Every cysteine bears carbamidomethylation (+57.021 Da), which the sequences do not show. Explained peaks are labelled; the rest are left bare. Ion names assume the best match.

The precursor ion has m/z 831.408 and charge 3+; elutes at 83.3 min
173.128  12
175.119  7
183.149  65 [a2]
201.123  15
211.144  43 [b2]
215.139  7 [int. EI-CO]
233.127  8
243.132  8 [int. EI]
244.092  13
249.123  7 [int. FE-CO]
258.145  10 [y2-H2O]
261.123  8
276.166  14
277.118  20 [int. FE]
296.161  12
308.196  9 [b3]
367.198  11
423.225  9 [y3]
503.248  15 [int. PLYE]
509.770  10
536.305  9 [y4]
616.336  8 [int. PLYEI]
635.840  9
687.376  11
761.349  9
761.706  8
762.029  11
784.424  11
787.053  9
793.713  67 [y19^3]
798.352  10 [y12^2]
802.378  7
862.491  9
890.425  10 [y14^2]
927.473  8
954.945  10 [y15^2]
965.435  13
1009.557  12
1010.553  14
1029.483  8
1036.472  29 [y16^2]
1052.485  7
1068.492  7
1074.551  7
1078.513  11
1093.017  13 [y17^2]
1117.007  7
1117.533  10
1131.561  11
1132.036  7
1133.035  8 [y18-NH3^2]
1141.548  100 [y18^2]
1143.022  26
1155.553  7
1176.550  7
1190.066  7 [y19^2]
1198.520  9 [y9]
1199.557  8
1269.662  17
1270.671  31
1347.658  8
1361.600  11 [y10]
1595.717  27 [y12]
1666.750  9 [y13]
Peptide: LPPLYEIAPHYFYNSELFEK + a sodium ion in place of a proton (+21.982 Da) (site open)
How sure: probable, 90%
Other candidates: none
Protein match: Uncharacterized protein (100118565, A0A7M6UW47)
Species: Nasonia vitripennis

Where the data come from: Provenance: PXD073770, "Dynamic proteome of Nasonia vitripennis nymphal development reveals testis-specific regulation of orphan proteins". Taxonomy: Nasonia vitripennis. Peptides were produced with trypsin as the protease. The instrument in this experiment was Q Exactive HF.